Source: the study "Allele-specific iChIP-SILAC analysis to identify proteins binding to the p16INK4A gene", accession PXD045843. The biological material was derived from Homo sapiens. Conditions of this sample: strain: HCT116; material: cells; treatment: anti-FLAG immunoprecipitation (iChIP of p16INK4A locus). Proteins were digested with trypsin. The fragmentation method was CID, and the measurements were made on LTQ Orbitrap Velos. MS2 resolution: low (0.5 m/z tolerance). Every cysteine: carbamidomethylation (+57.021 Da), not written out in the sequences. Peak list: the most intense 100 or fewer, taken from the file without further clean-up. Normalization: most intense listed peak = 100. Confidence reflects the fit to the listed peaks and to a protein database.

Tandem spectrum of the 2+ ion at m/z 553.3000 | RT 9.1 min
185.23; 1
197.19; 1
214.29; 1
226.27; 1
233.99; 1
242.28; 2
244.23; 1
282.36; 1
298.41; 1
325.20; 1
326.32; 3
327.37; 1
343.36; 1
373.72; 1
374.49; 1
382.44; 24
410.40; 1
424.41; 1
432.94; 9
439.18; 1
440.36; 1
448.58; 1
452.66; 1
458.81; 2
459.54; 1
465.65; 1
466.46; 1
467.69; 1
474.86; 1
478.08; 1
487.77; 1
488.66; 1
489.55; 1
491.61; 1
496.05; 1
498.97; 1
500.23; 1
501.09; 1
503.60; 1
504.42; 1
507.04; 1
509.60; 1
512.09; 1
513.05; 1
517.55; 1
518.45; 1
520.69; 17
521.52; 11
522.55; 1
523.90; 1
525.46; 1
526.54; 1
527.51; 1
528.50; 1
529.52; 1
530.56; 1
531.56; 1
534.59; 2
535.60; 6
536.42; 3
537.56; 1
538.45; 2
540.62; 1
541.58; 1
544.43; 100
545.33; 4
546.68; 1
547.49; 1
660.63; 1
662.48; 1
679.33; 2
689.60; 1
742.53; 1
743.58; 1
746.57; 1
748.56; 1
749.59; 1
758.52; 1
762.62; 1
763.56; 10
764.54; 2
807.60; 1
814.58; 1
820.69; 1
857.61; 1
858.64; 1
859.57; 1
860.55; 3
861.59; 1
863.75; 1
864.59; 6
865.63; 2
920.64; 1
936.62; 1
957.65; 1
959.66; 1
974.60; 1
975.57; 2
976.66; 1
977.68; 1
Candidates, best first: {"QITPQQQEK[+6.0201]": "98%"}
Formula: C40[13C]6H78N14O17; Monoisotopic mass: 1104.5871 Da; Intensity explained: 60%; Source protein: DNA-dependent protein kinase catalytic subunit (PRKDC, P78527); Location: 1043-1051; Taxon: Homo sapiens; Order not fixed by the main ion series: Q1-I2, P4-Q5, Q6-K9
Ion assignments: 538.45 (y4+), 763.56 (y6+), 382.44 (y6++), 864.59 (y7+), 432.94 (y7++), 326.32 (b3-NH3+), 544.43 (p-H2O++), 764.54 (y6+ M+1), 865.63 (y7+ M+1)